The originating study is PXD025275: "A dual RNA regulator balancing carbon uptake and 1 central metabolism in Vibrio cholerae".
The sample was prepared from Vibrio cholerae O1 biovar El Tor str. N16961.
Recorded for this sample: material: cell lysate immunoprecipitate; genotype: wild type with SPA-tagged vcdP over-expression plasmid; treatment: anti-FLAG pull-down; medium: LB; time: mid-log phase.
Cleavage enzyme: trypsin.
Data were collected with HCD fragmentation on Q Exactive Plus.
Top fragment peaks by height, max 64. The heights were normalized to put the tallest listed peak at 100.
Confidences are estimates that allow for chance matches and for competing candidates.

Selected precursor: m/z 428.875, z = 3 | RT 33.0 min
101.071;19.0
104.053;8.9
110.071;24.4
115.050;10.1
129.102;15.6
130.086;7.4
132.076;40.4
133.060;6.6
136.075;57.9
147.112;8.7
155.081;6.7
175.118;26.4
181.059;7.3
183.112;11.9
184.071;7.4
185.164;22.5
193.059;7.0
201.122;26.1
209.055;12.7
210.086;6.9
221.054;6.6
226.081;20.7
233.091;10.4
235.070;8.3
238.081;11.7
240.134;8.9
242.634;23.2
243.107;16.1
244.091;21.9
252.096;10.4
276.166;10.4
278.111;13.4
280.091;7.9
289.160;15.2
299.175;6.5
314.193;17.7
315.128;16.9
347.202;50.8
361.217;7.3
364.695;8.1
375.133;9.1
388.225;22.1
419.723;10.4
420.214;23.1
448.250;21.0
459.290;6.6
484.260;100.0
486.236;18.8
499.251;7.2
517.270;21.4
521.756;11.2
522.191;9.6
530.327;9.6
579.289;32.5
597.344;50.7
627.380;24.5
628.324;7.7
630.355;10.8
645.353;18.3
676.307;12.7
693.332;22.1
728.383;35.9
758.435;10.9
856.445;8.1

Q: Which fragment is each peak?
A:
175.12: y1 +R
276.17: y2 +T
347.20: y3 +A
484.26: y4 +H
242.63: y4^2
597.34: y5 +I
299.18: y5^2
728.38: y6 +M
364.70: y6^2
856.45: y7 +Q
486.24: y8^2 +D
521.76: y9^2 +A
243.11: b2 +NQ
419.72: y7-H2O^2
420.21: y7-NH3^2
226.08: b2-NH3
244.09: DQ internal
315.13: QAD internal
375.13: DQM internal
101.07: imm. Q
104.05: imm. M
110.07: imm. H

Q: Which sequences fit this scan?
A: NQADQMIHATR (0.99)

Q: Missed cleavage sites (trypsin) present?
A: It has none.

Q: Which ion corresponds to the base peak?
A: m/z 484.260 is y4: the last 4 residues (HATR), charge 1+.

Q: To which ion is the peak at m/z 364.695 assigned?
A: Ion: y6^2. m/z: 364.695. Corresponds to the last 6 residues (MIHATR), charge 2+.

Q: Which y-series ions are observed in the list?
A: y1, y2, y3, y4, y5, y6, y7, y8 and y9.